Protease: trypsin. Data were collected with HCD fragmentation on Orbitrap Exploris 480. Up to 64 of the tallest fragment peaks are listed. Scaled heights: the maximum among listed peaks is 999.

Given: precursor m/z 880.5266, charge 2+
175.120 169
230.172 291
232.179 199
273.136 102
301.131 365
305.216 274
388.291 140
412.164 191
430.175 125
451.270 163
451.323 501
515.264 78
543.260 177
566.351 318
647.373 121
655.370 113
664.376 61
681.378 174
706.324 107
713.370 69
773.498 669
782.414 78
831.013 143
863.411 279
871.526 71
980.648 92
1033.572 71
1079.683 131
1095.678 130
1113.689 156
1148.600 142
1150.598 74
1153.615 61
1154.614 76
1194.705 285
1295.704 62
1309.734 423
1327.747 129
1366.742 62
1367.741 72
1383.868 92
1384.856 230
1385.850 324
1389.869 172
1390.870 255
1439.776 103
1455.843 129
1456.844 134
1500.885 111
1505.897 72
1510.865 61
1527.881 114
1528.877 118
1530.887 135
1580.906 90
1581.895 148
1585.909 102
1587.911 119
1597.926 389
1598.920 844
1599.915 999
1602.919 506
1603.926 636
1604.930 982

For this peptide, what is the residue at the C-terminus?
Residue: lysine (K).

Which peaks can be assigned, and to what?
[(305.22, "cleaved tag"), (451.32, "y1"), (566.35, "y2"), (647.37, "b3"), (655.37, "b6^2"), (681.38, "y3"), (773.50, "y5^2"), (831.01, "y6^2"), (871.53, "p-H2O^2"), (980.65, "internal DK[+304.2071]K[+304.2071]"), (1079.68, "b4"), (1095.68, "y4-H2O"), (1113.69, "y4"), (1194.71, "b5"), (1309.73, "b6")]

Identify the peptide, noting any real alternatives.
1. [+42.0106]-GDK[+304.2071]K[+304.2071]DDK[+304.2071], 99%

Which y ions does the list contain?
y1, y2, y3, y4, y5 and y6.